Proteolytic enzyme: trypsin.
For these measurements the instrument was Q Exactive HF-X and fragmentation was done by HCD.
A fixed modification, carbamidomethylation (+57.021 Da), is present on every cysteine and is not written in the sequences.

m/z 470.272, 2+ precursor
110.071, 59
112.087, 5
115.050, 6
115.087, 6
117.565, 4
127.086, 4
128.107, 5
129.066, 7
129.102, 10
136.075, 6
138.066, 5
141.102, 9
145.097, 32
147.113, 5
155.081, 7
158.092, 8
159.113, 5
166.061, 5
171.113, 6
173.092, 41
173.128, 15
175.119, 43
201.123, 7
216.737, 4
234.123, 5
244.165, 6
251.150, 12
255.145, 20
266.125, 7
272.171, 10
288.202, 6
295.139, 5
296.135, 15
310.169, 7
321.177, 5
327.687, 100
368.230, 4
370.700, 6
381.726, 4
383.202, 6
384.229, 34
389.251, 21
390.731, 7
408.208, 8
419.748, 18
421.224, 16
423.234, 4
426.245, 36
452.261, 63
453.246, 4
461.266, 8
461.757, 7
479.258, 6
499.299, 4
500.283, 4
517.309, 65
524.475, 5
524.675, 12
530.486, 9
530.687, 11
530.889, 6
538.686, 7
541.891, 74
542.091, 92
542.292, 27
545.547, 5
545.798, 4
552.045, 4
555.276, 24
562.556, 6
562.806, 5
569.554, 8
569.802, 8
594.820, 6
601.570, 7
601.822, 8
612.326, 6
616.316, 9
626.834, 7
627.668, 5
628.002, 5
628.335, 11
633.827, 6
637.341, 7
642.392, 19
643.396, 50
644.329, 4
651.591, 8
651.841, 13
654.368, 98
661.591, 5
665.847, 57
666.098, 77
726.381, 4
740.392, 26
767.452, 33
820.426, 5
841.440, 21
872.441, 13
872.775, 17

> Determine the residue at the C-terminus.
Residue: arginine (R).

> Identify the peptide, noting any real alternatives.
{"TAIHQTIR": "99%"}

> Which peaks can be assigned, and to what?
  175.12 y1+
  288.20 y2+
  389.25 y3+
  517.31 y4+
  654.37 y5+
  327.69 y5++
  767.45 y6+
  384.23 y6++
  419.75 y7++
  173.09 b2+
  423.23 b4+
  158.09 y1-NH3+
  499.30 y4-H2O+
  500.28 y4-NH3+
  637.34 y5-NH3+
  155.08 b2-H2O+
  145.10 a2+
  461.27 p-H2O++
  461.76 p-NH3++
  110.07 immonium H
  112.09 immonium R-NH3

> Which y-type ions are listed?
y1, y2, y3, y4, y5, y6 and y7.

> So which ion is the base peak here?
m/z 327.687 is y5++: the last 5 residues (HQTIR), charge 2+.

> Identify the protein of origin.
Uncharacterized conserved protein (A0A0F7STM5), residues 363 to 370.